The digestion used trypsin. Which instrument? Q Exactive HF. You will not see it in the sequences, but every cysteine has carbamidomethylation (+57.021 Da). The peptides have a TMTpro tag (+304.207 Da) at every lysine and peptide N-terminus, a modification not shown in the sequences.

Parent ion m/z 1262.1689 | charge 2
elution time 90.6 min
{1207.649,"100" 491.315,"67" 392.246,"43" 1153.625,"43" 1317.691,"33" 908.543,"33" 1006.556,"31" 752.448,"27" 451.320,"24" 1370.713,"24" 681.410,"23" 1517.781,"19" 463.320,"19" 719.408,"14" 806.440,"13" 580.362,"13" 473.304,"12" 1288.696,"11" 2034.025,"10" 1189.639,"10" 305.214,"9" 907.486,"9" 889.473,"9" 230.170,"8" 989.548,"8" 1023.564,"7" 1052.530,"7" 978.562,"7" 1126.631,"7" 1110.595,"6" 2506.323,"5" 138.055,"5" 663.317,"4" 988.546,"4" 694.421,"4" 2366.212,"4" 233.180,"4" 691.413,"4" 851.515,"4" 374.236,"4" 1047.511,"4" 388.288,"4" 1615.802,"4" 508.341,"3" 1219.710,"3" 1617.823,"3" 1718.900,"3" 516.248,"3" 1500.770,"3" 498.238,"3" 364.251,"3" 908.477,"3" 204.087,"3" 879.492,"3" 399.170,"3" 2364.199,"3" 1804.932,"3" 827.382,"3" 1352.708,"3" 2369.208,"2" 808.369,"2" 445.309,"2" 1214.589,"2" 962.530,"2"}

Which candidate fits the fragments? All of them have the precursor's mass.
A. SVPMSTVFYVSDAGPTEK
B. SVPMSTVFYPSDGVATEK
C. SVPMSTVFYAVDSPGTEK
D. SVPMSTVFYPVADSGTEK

Option: B; peptide: SVPMSTVFYPSDGVATEK. b and y ion matches: 15 for A, 21 for B, 14 for C and 15 for D.

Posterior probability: 99%
Peak assignments:
- y1, 451.320
- y2, 580.362
- y3, 681.410
- y4, 752.448
- y5, 851.515
- y6, 908.543
- y7, 1023.564
- y8, 1110.595
- y9, 1207.649
- y10, 1370.713
- y11, 1517.781
- y14, 1804.932
- b1, 392.246
- b2, 491.315
- b4, 719.408
- b5, 806.440
- b6, 907.486
- b7, 1006.556
- b8, 1153.625
- b11, 1500.770
- b12, 1615.802
- y9-18, 1189.639
- y10-18, 1352.708
- b2-18, 473.304
- b6-18, 889.473
- b7-18, 988.546
- a1, 364.251
- a2, 463.320
- a4, 691.413
- a6, 879.492
- a7, 978.562
- PMSTV internal, 516.248
- PMSTVF internal, 663.317
- tag ion, 305.214